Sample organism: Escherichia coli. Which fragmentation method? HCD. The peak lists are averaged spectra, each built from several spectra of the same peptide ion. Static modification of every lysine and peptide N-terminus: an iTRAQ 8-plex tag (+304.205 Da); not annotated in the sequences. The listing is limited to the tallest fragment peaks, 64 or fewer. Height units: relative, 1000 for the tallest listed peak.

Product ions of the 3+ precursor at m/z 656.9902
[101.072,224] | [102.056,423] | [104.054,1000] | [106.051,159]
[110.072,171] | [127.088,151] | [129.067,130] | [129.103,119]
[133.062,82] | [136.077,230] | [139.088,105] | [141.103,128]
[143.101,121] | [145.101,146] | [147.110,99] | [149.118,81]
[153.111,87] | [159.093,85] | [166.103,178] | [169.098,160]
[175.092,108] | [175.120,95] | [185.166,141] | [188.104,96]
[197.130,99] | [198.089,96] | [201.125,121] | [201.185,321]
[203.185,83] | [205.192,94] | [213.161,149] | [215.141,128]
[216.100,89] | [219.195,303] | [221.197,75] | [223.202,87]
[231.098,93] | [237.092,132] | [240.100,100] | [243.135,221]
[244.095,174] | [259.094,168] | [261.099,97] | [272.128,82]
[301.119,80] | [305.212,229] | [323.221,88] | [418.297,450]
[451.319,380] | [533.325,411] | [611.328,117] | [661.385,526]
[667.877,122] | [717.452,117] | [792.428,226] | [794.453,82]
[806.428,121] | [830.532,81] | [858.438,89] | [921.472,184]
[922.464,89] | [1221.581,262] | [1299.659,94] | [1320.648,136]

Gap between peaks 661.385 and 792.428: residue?
With a residue mass of 131.040, methionine (M) matches the gap of 131.043.

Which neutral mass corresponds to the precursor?
1967.949 Da. Working: subtract the proton mass 1.00728 from the m/z, then multiply by 3.

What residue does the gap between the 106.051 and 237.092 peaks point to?
With a residue mass of 131.040, methionine (M) matches the gap of 131.041.

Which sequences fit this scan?
LDQMEQDGVVLEAMS
Confidence: 99%

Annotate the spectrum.
101.072	imm Q
102.056	imm E
104.054	imm M
106.051	y1
237.092	y2
272.128	int DGV
301.119	int QDG
305.212	tag ion
418.297	b1
533.325	b2
661.385	b3
792.428	b4
921.472	b5
922.464	b5 iso1
1221.581	b8
1320.648	b9

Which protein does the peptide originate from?
Transcriptional repressor MprA (mprA, P0ACR9), residues 162 to 176.

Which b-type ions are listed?
b1, b2, b3, b4, b5, b8 and b9.

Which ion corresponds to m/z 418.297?
m/z 418.297 represents b1, namely the first residue (L), charge 1+.

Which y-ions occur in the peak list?
y1 and y2.